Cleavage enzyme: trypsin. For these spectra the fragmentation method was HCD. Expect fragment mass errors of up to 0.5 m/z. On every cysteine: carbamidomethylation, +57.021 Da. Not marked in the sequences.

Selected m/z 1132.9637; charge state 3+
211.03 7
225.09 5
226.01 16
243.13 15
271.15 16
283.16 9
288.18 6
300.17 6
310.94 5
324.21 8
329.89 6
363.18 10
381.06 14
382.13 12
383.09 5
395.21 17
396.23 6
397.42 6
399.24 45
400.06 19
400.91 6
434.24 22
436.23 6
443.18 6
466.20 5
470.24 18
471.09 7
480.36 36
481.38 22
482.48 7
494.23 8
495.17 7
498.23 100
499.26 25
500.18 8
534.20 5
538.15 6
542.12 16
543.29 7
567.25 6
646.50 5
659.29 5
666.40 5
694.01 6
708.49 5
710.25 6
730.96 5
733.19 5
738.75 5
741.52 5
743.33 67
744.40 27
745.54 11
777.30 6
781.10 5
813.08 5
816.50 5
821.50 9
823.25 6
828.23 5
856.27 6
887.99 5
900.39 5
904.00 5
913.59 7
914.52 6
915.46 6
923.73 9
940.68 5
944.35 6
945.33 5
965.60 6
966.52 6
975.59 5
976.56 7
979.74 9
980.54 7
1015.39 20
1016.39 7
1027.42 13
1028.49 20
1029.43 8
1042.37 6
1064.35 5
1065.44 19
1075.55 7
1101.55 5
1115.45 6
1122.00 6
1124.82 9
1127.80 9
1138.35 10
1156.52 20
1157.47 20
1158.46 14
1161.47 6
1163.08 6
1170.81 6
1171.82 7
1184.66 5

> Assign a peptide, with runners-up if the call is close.
VGNKVPLIAVGSIHSADDALAVIENGIPLVAMGR (prob. 99%)

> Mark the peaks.
363.18	y3
434.24	y4
743.33	y7
913.59	y9
1027.42	y10
1156.52	y11
271.15	b3
399.24	b4
498.23	b5
708.49	b7
821.50	b8
979.74	b20²⁺
1015.39	b21²⁺
381.06	b4-H2O
480.36	b5-H2O
243.13	a3
470.24	a5
499.26	b5+i
744.40	y7+i

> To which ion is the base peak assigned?
At m/z 498.23 the ion is b5, which denotes the first 5 residues (VGNKV), charge 1+.

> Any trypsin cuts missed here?
Cleavage did not occur after K4; the total is 1.

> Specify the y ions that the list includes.
y3, y4, y7, y9, y10 and y11.

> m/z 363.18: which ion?
m/z 363.18 = y3; the last 3 residues (MGR), charge 1+.